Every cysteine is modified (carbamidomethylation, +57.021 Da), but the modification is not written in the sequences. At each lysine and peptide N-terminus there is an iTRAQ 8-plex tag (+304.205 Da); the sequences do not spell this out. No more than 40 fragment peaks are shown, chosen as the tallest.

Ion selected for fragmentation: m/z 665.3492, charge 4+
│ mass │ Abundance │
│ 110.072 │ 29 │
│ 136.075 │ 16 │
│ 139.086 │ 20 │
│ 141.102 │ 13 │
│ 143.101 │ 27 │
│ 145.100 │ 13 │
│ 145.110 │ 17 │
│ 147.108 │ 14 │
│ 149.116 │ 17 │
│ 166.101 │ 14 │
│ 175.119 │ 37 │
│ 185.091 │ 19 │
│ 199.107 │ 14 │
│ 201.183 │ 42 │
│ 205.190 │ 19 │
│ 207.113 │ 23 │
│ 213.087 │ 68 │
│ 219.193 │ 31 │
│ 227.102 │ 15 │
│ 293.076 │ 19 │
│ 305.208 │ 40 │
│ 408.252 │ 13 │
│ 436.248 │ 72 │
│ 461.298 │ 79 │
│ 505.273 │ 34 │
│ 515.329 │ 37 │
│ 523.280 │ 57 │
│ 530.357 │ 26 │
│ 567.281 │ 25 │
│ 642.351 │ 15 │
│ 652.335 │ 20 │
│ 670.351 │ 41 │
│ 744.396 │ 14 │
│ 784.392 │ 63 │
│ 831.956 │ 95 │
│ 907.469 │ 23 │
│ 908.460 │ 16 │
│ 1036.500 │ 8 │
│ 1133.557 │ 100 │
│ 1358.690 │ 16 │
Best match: MSFNPDPKPEYNDQLVR [99%]
Theoretical neutral mass: 2657.3733 Da | Matched intensity: 64% | Cleavages seen: 11 of 16 | From protein: Carnitine O-palmitoyltransferase 2, mitochondrial (A0A192ABE1) | Precursor neutral mass: 2657.368 Da | Cleavage: one end was not made by the enzyme | Residues the ladder does not order: P5-D6, P7-K8, N12-D13, Q14-V16
Peak assignments: y9 at 1133.557; y11^2 at 831.956; b1 at 436.248; int(PD) at 213.087; b4 at 784.392; b2 at 523.280; b3 at 670.351; y1 at 175.119; y4 at 515.329; b2-H2O at 505.273; int(PK) at 530.357; y9^2 at 567.281; y7 at 907.469; b3-H2O at 652.335; int(PD-CO) at 185.091; immonium Y at 136.075; a3 at 642.351; int(PE) at 227.102; int(PE-CO) at 199.107; y6 at 744.396; a1 at 408.252; y8 at 1036.500

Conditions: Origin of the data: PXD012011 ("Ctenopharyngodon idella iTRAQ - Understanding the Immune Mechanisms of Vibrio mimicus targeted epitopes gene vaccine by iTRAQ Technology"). Source organism: Ctenopharyngodon idella. The digesting enzyme was trypsin. The instrument used was Q Exactive.